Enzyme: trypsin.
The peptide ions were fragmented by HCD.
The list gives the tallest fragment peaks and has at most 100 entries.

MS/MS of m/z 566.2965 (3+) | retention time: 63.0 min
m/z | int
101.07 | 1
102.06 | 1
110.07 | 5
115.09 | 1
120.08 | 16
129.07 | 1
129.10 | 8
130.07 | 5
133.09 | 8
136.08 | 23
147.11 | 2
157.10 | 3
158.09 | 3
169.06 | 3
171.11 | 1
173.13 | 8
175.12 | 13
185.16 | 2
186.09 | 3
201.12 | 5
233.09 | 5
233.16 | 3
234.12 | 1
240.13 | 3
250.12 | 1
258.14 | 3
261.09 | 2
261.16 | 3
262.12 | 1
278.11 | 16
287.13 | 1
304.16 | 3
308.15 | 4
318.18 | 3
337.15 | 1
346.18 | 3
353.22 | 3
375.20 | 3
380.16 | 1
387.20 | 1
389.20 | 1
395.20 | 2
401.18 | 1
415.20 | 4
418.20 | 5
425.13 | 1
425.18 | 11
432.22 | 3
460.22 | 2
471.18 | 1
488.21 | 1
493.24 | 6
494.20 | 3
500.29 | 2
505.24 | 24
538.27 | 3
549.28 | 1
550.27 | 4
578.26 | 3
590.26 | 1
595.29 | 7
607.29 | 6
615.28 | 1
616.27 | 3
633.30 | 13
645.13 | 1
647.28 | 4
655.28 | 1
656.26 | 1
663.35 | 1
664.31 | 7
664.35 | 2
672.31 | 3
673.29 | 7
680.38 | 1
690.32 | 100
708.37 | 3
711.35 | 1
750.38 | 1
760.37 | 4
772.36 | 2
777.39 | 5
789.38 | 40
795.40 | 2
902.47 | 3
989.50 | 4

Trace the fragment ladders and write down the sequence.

The neutral mass of the precursor (m/z 566.2965, 3+) is 1695.868 Da.

y series, reading in from the C-terminus, initial value water plus a proton (19.018):
y1 175.12: +156.10 = R
y2 304.16: +129.04 = E
y3 418.20: +114.04 = N
y4 505.24: +87.04 = S
y5 633.30: +128.06 = Q
y6 690.32: +57.02 = G
y7 789.38: +99.06 = V
y8 902.47: +113.09 = L/I
y9 989.50: +87.03 = S
From the last y ion to the intact peptide (MH+): 707.37 = residues not identified by this step

We read the b series from the N-terminus, starting from a proton (1.007):
b2 278.11: +277.10 = possibly N + Y
b3 425.18: +147.07 = F
b4 538.27: +113.09 = L/I
b5 595.29: +57.02 = G
b6 708.37: +113.08 = L/I
b7 795.40: +87.03 = S

That gives (277.10 Da)FLGLSLVGQSNER; these steps do not settle the rest. I and L are not distinguished.

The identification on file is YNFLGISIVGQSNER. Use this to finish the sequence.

YN accounts for the 277.10 gap (calc. 277.106).
Total: 1695.858 Da calculated, 1695.868 Da from the precursor.

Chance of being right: 0.99
Marked peaks: 690.32 is y6, 789.38 is y7, 505.24 is y4, 136.08 is Y immonium, 278.11 is b2, 120.08 is F immonium, 175.12 is y1, 633.30 is y5, 425.18 is b3, 173.13 is IS-CO internal, 129.10 is VG-CO internal, 673.29 is y6-NH3, 595.29 is b5, 201.12 is IS internal, 418.20 is y3, 777.39 is b7-H2O, 308.15 is y5-H2O 2+, 989.50 is y9, 578.26 is b5-NH3, 258.14 is GIS internal, 708.37 is b6, 616.27 is y5-NH3, 186.09 is GQ internal, 157.10 is VG internal, 158.09 is y1-NH3, 233.16 is FL-CO internal, 538.27 is b4, 902.47 is y8, 318.18 is FLG internal, 240.13 is GIS-H2O internal, 672.31 is y6-H2O, 375.20 is NFL internal, 261.16 is FL internal, 432.22 is NFLG internal, 304.16 is y2, 795.40 is b7, 261.09 is b2-NH3, 395.20 is y7 2+, 772.36 is y7-NH3, 101.07 is Q immonium, 401.18 is y3-NH3, 262.12 is NF internal, 234.12 is NF-CO internal, 171.11 is LG internal, 488.21 is y4-NH3, 337.15 is y6-NH3 2+, 287.13 is y2-NH3, 680.38 is a6, 615.28 is y5-H2O, 102.06 is E immonium, 250.12 is a2